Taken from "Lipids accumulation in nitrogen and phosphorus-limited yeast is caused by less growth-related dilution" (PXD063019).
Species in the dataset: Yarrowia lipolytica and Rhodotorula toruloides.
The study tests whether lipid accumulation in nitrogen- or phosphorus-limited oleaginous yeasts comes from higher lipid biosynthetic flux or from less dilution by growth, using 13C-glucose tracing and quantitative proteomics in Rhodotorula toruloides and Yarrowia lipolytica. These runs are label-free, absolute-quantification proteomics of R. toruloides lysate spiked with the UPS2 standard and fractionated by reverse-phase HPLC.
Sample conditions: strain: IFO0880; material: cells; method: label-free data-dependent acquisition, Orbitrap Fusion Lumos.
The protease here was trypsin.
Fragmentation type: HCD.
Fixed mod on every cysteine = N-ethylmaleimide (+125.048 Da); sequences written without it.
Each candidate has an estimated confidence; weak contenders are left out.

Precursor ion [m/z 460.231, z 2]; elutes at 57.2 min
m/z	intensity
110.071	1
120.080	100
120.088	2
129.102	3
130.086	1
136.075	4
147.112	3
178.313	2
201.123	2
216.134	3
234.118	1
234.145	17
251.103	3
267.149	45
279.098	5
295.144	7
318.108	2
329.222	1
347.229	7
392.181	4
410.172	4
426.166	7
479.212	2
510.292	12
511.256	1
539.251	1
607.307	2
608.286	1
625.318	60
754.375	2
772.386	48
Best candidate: FFDYLSK [99%]
PTMs: none
Elemental formula: C46H62N8O12
Calculated mass: 918.4487 Da
Share of listed intensity explained: 97%
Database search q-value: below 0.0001
Observed mass: 918.447 Da
Termini: one end was not made by the enzyme
Fragment ions:
| m/z | ion |
|---|---|
| 147.112 | y1 |
| 234.145 | y2 |
| 347.229 | y3 |
| 510.292 | y4 |
| 625.318 | y5 |
| 772.386 | y6 |
| 295.144 | b2 |
| 410.172 | b3 |
| 129.102 | y1-H2O |
| 130.086 | y1-NH3 |
| 216.134 | y2-H2O |
| 329.222 | y3-H2O |
| 607.307 | y5-H2O |
| 608.286 | y5-NH3 |
| 754.375 | y6-H2O |
| 267.149 | a2 |
| 201.123 | LS internal |
| 251.103 | DY-CO internal |
| 279.098 | DY internal |
| 392.181 | DYL internal |
| 426.166 | FDY internal |
| 479.212 | DYLS internal |
| 539.251 | FDYL internal |
| 120.080 | imm F |
| 136.075 | imm Y |